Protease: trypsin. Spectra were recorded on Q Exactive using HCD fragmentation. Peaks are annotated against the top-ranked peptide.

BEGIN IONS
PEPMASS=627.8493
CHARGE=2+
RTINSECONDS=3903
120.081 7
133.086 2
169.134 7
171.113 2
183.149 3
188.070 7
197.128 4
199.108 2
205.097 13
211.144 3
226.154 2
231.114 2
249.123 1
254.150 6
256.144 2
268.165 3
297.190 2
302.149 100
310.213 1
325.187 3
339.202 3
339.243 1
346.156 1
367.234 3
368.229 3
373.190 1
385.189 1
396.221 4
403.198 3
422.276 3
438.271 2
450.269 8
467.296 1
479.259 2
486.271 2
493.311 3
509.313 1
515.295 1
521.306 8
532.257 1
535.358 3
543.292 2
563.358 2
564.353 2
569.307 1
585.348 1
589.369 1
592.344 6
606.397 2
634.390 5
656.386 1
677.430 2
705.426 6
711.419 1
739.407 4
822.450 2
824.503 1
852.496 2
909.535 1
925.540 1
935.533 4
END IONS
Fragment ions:
205.097  y(1) +W
302.149  y(2) +P
403.198  y(3) +T
211.144  b(2) +LP
310.213  b(3) +V
367.234  b(4) +G
563.358  b(6) +PV
634.390  b(7) +A
705.426  b(8) +A
852.496  b(9) +F
385.189  y(3)-H2O
532.257  y(4)-H2O
935.533  b(10)-H2O
183.149  a(2)
535.358  a(6)
606.397  a(7)
677.430  a(8)
824.503  a(9)
169.134  PV-CO internal
171.113  VA internal
197.128  PV internal
199.108  TP internal
231.114  FT-H2O internal
249.123  FT internal
254.150  PVG internal
268.165  PVA internal
325.187  GPVA internal
339.202  PVAA internal
450.269  PVGPV internal
486.271  PVAAF internal
521.306  PVGPVA internal
120.081  Imm-F
Suggested sequence: LPVGPVAAFTPW (0.99)
Modified residues: none | Formula: C63H91N13O14 | Monoisotopic mass: 1253.6808 Da | Matched intensity: 78% | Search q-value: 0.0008 | Specificity: one end was not made by the enzyme | Order not shown by the fragments: L1-P2, P5-V6